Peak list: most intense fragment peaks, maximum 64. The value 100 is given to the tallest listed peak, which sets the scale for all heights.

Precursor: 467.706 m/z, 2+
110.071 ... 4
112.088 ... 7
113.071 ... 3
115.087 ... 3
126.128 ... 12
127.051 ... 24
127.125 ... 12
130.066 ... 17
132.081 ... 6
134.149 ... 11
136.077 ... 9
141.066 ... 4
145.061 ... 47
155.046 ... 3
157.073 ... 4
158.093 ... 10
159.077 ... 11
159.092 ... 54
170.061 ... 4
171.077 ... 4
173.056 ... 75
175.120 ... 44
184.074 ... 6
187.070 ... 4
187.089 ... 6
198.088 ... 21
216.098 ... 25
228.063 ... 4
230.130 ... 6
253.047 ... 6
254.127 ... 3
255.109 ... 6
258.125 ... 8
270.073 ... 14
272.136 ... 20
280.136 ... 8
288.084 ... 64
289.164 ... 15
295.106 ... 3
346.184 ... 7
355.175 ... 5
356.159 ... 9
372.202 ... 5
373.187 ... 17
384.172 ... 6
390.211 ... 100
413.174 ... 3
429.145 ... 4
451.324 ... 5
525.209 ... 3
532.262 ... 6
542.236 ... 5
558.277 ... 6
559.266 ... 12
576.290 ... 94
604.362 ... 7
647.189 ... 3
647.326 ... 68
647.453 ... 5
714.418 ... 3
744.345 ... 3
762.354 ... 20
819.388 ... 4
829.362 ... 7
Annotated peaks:
175.120  y1+ +R
289.164  y2+ +N
390.211  y3+ +T
576.290  y4+ +W
647.326  y5+ +A
762.354  y6+ +D
819.388  y7+ +G
173.056  b2+ +DG
288.084  b3+ +D
158.093  y1-NH3+
272.136  y2-NH3+
372.202  y3-H2O+
373.187  y3-NH3+
558.277  y4-H2O+
559.266  y4-NH3+
280.136  y4-NH3++
744.345  y6-H2O+
155.046  b2-H2O+
270.073  b3-H2O+
145.061  a2+
159.077  DA-CO internal
187.070  DA internal
198.088  TN-H2O internal
216.098  TN internal
230.130  AW-CO internal
258.125  AW internal
112.088  Imm-R-NH3
159.092  Imm-W
Likeliest peptide: DGDAWTNR
Estimated confidence: 0.99
Chemical formula: C38H55N13O15 | Intensity explained: 77% | Bond coverage: 7 of 7 | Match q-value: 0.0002 | Organism: Mus musculus | Precursor neutral mass: 933.397 Da | Residues whose order the peaks leave open: none

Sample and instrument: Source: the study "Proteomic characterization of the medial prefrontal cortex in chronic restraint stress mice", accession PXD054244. Taxonomy: Mus musculus. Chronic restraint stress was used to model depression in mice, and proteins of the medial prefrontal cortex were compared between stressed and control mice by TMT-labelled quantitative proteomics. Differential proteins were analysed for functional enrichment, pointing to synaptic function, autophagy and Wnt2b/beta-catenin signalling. Experimental condition: material: medial prefrontal cortex. The proteins underwent trypsin digestion. Spectrometer: Orbitrap Fusion Lumos.